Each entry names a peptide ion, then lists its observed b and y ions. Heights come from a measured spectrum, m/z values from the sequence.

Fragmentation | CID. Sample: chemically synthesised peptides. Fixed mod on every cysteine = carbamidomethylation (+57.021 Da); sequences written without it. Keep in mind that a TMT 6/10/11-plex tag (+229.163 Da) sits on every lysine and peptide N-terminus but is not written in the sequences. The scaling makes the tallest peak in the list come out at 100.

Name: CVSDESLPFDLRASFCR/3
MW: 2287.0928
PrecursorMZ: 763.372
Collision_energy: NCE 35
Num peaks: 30
390.201 6 b1
398.698 2 y6^2+
455.240 100 y7^2+
482.218 2 y3
489.269 5 b2
512.753 2 y8^2+
569.250 5 y4
576.301 5 b3
586.287 1 y9^2+
634.814 10 y10^2+
640.287 15 y5
691.328 34 b4
734.872 28 y12^2+
799.393 41 y13^2+
820.371 13 b5
824.914 4 b12^2+
856.907 2 y14^2+
860.432 1 b13^2+
900.423 10 y15^2+
903.948 2 b14^2+
907.403 15 b6
909.472 7 y7
949.957 11 y16^2+
977.483 2 b15^2+
1020.487 17 b7
1024.499 1 y8
1057.498 8 b16^2+
1268.620 1 y10
1379.635 21 b10
1381.704 3 y11

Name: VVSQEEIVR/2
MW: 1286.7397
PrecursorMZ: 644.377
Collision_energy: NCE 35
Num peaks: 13
274.187 2 y2
329.239 60 b1
387.271 55 y3
428.307 40 b2
515.339 17 b3
516.314 67 y4
772.440 65 b5
773.415 30 y6
860.447 56 y7
901.483 93 b6
959.516 100 y8
1014.567 41 b7
1113.635 45 b8

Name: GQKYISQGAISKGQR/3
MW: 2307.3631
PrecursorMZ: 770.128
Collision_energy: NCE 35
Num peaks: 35
360.199 6 y3
386.758 11 b3^2+
415.250 9 b2
459.290 6 y6^2+
468.289 34 b4^2+
523.319 6 y8^2+
524.831 54 b5^2+
568.347 20 b6^2+
587.349 6 y9^2+
630.865 11 y10^2+
632.377 34 b7^2+
660.887 43 b8^2+
687.407 14 y11^2+
696.406 31 b9^2+
752.948 43 b10^2+
796.464 9 b11^2+
804.489 26 y5
917.573 20 y6
935.571 6 b4
947.567 9 y13^2+
975.093 20 b12^2+
988.610 11 y7
1003.604 11 b13^2+
1011.597 17 y14^2+
1045.632 40 y8
1048.656 20 b5
1067.633 100 b14^2+
1173.690 9 y9
1260.722 26 y10
1263.746 3 b7
1320.768 3 b8
1373.806 6 y11
1504.889 3 b10
1536.870 3 y12
1591.921 3 b11

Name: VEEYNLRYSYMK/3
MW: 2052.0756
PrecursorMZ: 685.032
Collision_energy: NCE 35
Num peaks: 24
329.239 14 b1
376.276 30 y1
458.281 26 b2
507.316 31 y2
538.792 5 y6^2+
567.311 31 b7^2+
587.324 48 b3
595.334 13 y7^2+
648.843 8 b8^2+
652.355 13 y8^2+
670.380 40 y3
692.359 3 b9^2+
733.887 100 y9^2+
750.387 15 b4
757.412 32 y4
773.891 11 b10^2+
798.408 59 y10^2+
839.411 21 b11^2+
862.929 71 y11^2+
864.430 45 b5
920.475 45 y5
977.514 14 b6
1076.576 1 y6
1133.615 1 b7

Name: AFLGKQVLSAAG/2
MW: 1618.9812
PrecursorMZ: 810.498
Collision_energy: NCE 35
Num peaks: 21
301.207 4 b1
448.276 6 b2
552.352 18 b6^2+
561.360 10 b3
586.864 3 y10^2+
601.887 32 b7^2+
618.381 2 b4
645.357 3 y7
658.429 44 b8^2+
660.398 1 y11^2+
701.945 100 b9^2+
737.463 43 b10^2+
772.982 60 b11^2+
975.639 3 b5
1002.615 1 y8
1059.636 8 y9
1103.698 3 b6
1172.720 3 y10
1202.766 2 b7
1315.850 2 b8
1319.788 6 y11

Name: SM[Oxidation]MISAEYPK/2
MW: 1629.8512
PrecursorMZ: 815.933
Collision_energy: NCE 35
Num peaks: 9
376.276 22 y1
473.328 100 y2
636.392 44 y3
708.362 22 b4
765.434 11 y4
923.504 33 y6
995.474 33 b7
1036.588 11 y7
1158.537 33 b8

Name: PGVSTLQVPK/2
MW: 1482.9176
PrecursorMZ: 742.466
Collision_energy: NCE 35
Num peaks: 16
376.276 11 y1
384.244 10 b2
473.328 100 y2
483.313 17 b3
570.345 10 b4
572.397 12 y3
671.393 12 b5
700.456 7 y4
784.477 16 b6
813.540 9 y5
912.535 52 b7
914.587 10 y6
1001.619 20 y7
1011.604 64 b8
1100.688 2 y8
1157.709 2 y9